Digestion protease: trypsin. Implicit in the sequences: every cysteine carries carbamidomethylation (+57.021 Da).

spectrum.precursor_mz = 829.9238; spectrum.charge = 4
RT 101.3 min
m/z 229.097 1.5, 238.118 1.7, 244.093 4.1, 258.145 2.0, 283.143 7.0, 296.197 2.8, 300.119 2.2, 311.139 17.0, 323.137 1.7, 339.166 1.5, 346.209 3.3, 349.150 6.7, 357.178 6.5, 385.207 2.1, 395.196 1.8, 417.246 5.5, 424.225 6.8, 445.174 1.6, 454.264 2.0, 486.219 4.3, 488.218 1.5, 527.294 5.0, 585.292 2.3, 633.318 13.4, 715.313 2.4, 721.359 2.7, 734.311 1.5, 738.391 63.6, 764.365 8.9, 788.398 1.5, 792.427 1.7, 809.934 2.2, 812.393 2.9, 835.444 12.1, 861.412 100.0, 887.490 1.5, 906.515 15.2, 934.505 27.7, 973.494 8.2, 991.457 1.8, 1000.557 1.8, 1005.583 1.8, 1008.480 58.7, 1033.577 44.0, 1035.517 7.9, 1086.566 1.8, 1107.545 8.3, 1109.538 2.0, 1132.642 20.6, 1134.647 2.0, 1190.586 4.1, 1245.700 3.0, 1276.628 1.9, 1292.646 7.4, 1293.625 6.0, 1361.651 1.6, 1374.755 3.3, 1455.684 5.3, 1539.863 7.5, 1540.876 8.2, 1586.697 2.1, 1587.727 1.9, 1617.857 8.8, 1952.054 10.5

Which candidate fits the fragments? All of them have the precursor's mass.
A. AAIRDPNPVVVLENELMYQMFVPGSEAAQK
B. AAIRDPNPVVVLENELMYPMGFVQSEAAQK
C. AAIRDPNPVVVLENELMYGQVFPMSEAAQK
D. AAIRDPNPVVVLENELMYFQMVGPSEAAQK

C, peptide AAIRDPNPVVVLENELMYGQVFPMSEAAQK.

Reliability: 0.99
What each peak is:
244.093	internal EN
258.145	y2-NH3
296.197	internal PVV
339.166	internal LEN-H2O
346.209	y3
349.150	internal YGQ
357.178	internal LEN
417.246	y4
445.174	internal PMSE
486.219	internal LENE
488.218	internal NELM
527.294	b5
633.318	y6
721.359	b7-NH3
738.391	b7
764.365	y7
835.444	b8
861.412	y8
906.515	a9
934.505	b9
991.457	y9-NH3
1005.583	a10
1008.480	y9
1033.577	b10
1107.545	y10
1132.642	b11
1292.646	y12
1374.755	b13
1455.684	y13
1617.857	b15